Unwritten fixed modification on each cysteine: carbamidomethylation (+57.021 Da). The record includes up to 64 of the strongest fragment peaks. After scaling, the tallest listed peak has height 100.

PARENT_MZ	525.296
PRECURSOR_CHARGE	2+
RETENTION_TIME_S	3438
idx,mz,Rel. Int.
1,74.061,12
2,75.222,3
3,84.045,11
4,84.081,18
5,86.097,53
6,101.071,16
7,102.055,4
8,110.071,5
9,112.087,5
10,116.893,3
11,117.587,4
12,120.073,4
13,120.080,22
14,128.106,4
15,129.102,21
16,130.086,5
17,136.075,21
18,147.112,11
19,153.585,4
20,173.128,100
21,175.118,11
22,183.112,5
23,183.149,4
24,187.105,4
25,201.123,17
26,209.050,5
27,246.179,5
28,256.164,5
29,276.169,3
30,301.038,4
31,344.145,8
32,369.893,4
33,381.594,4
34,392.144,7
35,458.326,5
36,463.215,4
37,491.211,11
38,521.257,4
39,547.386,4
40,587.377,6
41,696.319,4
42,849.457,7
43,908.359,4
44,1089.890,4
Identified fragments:
mz,ion
74.061,a(1)
84.045,Imm-E-H2O
84.081,Imm-K-NH3
86.097,Imm-L/I
102.055,Imm-E
120.080,Imm-F
129.102,y(1)-H2O
130.086,y(1)-NH3
147.112,y(1)
173.128,a(2)
183.112,b(2)-H2O
201.123,b(2)
246.179,y(2)
344.145,internal-DEV
392.144,internal-FDE
458.326,y(4)
463.215,b(4)
491.211,internal-VFDE
587.377,y(5)
849.457,y(7)
Top hit: TVFDEVIVK
How sure: firm, 99%
Modified residues: none | Intensity explained: 72% | Protein: PKD/Chitinase domain-containing protein (NITMOv2_3663, A0A0K2GGH1) | Measured neutral mass: 1048.577 Da | Stretches of unproven order: T1-V2, F3-D4, V6-I7

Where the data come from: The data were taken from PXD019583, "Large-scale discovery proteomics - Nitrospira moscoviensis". The sample is from Nitrospira moscoviensis. Digestion protease: trypsin. Mass spectrometer used: Q Exactive.